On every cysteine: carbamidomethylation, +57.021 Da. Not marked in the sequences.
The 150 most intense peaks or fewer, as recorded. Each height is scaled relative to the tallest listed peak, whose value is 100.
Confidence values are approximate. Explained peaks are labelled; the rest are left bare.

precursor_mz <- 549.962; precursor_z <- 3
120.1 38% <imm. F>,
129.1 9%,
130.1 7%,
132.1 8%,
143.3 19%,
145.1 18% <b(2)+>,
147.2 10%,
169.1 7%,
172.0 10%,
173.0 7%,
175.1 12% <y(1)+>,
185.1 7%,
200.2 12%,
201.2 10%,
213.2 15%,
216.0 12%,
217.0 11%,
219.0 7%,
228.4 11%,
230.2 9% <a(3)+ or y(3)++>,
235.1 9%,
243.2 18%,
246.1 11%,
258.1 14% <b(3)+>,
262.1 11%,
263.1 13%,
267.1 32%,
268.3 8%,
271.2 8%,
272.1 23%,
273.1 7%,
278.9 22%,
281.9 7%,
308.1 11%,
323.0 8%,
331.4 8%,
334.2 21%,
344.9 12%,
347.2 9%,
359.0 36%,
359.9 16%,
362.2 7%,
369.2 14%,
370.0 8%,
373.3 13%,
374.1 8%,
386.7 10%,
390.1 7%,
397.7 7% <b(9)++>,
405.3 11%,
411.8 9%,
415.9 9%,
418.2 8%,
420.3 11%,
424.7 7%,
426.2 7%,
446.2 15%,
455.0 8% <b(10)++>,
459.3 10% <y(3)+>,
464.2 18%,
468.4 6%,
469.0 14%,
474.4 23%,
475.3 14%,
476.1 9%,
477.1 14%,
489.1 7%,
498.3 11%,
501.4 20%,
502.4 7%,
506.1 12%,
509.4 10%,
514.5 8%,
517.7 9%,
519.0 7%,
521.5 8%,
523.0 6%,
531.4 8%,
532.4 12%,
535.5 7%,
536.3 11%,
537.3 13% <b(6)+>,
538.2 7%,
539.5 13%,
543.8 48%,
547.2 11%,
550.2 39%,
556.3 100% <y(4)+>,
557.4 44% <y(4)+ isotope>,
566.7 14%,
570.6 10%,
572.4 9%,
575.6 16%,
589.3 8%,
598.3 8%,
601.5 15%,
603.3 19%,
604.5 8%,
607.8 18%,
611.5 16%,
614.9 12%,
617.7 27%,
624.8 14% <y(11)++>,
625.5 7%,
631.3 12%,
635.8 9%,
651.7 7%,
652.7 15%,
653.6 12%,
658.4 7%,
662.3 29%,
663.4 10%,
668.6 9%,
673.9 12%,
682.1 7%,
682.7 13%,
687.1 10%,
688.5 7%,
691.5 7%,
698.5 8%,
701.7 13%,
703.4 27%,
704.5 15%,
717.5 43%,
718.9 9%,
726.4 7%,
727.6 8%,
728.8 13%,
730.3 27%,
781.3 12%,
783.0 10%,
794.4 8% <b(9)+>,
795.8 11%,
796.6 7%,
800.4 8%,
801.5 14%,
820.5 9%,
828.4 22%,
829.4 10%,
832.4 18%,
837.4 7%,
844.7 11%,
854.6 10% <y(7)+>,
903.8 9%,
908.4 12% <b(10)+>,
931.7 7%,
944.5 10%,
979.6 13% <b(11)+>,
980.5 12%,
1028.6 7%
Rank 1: SGIAAHGLSNALPHFR
Est. probability: 99%
Modified residues: none; Theoretical neutral mass: 1646.8641 Da; Explained intensity: 17%; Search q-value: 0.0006; Observed mass: 1646.864 Da; Order taken from the database: S1-G2, G7-S9, H14-F15

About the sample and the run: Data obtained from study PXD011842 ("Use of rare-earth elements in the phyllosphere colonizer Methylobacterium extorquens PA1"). Species of origin: Methylorubrum extorquens PA1. Protein cleavage by trypsin. Note that the data were acquired on Orbitrap Fusion with HCD fragmentation. Fragment tolerance: 0.5 m/z.